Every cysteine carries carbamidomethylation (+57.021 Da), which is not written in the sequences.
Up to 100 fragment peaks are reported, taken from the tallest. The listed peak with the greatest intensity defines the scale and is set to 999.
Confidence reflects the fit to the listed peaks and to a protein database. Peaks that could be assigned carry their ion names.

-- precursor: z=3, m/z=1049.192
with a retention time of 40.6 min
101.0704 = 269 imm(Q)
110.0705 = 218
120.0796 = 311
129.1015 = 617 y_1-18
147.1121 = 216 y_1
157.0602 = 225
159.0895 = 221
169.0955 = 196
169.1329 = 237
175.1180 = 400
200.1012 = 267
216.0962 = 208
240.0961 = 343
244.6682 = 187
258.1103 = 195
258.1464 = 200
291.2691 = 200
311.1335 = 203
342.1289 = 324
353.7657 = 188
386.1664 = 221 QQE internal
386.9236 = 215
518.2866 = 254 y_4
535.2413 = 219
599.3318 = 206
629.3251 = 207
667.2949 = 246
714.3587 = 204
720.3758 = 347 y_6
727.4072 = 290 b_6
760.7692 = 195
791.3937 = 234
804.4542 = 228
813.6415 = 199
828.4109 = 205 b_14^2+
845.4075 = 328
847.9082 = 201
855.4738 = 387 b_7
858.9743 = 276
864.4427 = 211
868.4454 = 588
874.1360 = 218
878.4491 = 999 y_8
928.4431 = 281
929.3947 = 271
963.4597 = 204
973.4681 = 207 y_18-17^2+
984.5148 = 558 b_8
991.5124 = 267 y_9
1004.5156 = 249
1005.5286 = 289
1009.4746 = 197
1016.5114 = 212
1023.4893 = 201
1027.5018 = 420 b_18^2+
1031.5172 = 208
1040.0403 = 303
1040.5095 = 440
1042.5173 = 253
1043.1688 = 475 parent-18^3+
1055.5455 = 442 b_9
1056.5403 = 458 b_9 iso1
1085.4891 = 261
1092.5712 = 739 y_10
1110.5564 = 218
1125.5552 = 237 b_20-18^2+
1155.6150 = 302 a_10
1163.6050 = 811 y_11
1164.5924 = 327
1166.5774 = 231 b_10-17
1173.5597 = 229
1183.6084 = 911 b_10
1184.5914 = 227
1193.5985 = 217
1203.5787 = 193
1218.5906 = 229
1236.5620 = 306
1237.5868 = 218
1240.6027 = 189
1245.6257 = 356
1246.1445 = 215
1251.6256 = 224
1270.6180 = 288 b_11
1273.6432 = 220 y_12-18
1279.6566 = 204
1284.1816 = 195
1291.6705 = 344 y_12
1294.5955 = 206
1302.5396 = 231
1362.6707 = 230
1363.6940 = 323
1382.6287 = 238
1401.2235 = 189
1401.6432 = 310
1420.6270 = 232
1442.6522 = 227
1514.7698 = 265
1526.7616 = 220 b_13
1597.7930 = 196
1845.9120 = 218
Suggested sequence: TLERVQQEAQSQQEQAQATISATTEELK
Certainty: 0.99
Modified residues: none
Share of listed intensity explained: 38%
Bonds covered: 16 of 27
Measured neutral mass: 3144.554 Da
Order not fixed by the main ion series: T1-Q6, Q15-A16, S21-A22, E25-L27

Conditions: Sample conditions: run type: standard. Note that fragmentation was by HCD. Sample: chemically synthesised peptides.